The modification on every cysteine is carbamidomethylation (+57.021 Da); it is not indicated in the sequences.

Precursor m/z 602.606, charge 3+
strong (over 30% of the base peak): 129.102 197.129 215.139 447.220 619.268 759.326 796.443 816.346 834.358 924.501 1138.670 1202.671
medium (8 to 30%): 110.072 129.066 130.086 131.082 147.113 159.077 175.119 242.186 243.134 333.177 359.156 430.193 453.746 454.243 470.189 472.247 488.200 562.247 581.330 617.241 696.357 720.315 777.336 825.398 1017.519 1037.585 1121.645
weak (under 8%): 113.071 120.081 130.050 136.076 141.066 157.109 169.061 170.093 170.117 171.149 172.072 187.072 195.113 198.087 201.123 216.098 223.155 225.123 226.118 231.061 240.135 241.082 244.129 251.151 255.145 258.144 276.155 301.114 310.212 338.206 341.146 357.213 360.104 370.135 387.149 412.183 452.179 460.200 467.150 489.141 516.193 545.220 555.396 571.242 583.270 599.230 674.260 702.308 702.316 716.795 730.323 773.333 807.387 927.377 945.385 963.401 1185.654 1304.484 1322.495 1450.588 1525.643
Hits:
1. EIIKDDEEGGTGDNGEK: very high
Elemental formula: C72H116N20O34; Calculated monoisotopic mass: 1804.7963 Da; Bond coverage: 13 of 16; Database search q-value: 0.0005; Order not fixed by the main ion series: E1-I2, D5-E7
Annotated peaks: 129.102 y1-H2O; 130.086 y1-NH3; 147.113 y1; 198.087 GGT-H2O internal; 215.139 a2; 216.098 GGT internal; 225.123 b2-H2O; 243.134 b2; 258.144 y2-H2O; 276.155 y2; 301.114 NGE internal; 333.177 y3; 338.206 b3-H2O; 357.213 IKD internal; 359.156 KDD internal; 360.104 DDE internal; 430.193 y4-NH3; 447.220 y4; 488.200 KDDE internal; 545.220 y5-NH3; 562.247 y5; 581.330 b5-H2O; 619.268 y6; 696.357 b6-H2O; 702.308 y7-H2O; 716.795 y14-H2O^2; 720.315 y7; 759.326 y8-H2O; 773.333 y15-H2O^2; 777.336 y8; 816.346 y9-H2O; 825.398 b7-H2O; 834.358 y9; 945.385 y10-H2O; 963.401 y10; 1304.484 y13-H2O; 1322.495 y13; 1450.588 y14

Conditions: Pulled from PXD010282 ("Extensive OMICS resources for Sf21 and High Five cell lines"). Species listed for the study: Spodoptera frugiperda and Trichoplusia ni. Sample conditions: strain: Sf21; material: cells; extract: tryptic peptides, high pH reversed-phase prefractionated; method: MaxQuant Andromeda peak list, HCD FTMS. The digesting enzyme was trypsin. Charge deconvolution was applied to those fragments whose charge was readable.